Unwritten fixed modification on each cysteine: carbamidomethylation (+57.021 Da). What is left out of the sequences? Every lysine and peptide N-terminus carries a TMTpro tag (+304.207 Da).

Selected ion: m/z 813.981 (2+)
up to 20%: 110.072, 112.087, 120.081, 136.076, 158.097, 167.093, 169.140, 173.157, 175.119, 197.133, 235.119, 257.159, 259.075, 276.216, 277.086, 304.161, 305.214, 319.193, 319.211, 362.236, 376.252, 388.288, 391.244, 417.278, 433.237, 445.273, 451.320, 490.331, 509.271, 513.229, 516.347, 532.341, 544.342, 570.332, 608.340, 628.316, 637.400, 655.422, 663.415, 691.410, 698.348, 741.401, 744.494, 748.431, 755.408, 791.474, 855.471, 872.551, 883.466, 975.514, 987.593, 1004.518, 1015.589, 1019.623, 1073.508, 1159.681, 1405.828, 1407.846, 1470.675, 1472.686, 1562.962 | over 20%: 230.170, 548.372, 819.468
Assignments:
* 451.320 = y1
* 548.372 = y2
* 744.494 = y4
* 872.551 = y6
* 1019.623 = y7
* 362.236 = b1
* 509.271 = b2
* 608.340 = b3
* 755.408 = b4
* 883.466 = b6
* 445.273 = b2-CH4SO
* 544.342 = b3-CH4SO
* 691.410 = b4-CH4SO
* 748.431 = b5-CH4SO
* 819.468 = b6-CH4SO
* 1015.589 = b8-CH4SO
* 855.471 = a6
* 120.081 = F immonium
* 305.214 = tag ion
Candidate: GM[+15.9949]VFGAPVPK
P(correct): 0.99
PTMs: oxidation on M2
Matched intensity: 53%
Species: Homo sapiens
Measured neutral mass: 1625.947 Da
Residues whose order the peaks leave open: G5-A6, P7-V8

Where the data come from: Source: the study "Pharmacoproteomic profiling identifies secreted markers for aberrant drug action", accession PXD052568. The sample was sourced from Homo sapiens. Conditions of this sample: strain: HepaRG. Digested with trypsin.